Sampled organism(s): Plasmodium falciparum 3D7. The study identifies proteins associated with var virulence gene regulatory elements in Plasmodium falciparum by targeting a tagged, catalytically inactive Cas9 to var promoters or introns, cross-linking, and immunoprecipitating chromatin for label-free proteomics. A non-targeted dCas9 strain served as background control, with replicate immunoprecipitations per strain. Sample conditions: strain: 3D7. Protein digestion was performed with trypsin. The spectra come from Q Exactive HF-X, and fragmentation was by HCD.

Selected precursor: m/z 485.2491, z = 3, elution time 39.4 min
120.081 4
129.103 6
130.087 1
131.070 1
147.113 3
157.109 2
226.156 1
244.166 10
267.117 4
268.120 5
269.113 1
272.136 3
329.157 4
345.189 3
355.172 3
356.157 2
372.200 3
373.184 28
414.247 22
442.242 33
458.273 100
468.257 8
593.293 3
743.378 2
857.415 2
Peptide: FKETNQLSFDPK
Probability correct: 90%
Calculated mass: 1452.7249 Da
Precursor mass error: +0.4 ppm
Intensity explained: 11%
Backbone bonds with an ion: 3 of 11
Source protein: Glutamic acid-rich protein (PF3D7_1422700, Q8ILM6)
Species: Plasmodium falciparum
Observed mass: 1452.725 Da
Residues whose order the peaks leave open: F1-L7, S8-D10
Peaks accounted for: 120.081 = imm(F) | 129.103 = y1-H2O+ | 130.087 = y1-NH3+ | 147.113 = y1+ | 226.156 = y2-H2O+ | 244.166 = y2+ | 593.293 = y5+